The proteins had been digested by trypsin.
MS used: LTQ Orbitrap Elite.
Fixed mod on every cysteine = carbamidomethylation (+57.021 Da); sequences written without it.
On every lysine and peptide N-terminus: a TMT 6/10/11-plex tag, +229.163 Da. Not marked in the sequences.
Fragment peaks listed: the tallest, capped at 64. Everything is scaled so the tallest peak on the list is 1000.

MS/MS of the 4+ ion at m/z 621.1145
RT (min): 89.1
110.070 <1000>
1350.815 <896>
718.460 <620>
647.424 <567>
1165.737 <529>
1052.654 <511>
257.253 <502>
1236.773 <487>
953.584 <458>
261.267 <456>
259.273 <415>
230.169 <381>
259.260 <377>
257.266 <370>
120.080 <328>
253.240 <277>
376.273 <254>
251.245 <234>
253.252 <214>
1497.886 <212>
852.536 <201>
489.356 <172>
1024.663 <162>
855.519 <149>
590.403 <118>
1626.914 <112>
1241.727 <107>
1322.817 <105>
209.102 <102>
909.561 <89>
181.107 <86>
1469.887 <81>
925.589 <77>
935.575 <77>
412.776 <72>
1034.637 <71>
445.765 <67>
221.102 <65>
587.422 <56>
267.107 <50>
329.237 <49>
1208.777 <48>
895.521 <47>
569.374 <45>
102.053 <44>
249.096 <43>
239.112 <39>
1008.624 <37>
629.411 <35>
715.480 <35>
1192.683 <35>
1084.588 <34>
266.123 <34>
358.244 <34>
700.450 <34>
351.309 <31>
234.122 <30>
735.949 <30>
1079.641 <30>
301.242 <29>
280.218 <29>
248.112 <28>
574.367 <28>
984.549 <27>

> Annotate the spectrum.
376.273 y1; 489.356 y2; 590.403 y3; 647.424 y4; 718.460 y5; 855.519 y6; 587.422 b1; 715.480 b2; 358.244 b2(2+); 852.536 b3; 953.584 b4; 1052.654 b5; 1165.737 b6; 1236.773 b7; 1350.815 b8; 1497.886 b9; 1626.914 b10; 629.411 y4-18; 700.450 y5-18; 935.575 b4-18; 1034.637 b5-18; 574.367 b6-18(2+); 925.589 a4; 1024.663 a5; 1208.777 a7; 1322.817 a8; 1469.887 a9; 181.107 int(HA-28); 209.102 int(HA); 221.102 int(HT-18); 239.112 int(HT); 249.096 int(EH-18); 266.123 int(QH); 267.107 int(EH); 102.053 E immonium; 110.070 H immonium; 120.080 F immonium; 230.169 tag ion

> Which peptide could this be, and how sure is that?
KQHTVLANFEHAGTLK (confidence 0.99)

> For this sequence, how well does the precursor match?
We calculate m/z 621.1191, so the error is -7.4 ppm.

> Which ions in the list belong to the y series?
y1, y2, y3, y4, y5 and y6.

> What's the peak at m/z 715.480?
For m/z 715.480, the assignment is b2: the first 2 residues (KQ), charge 1+.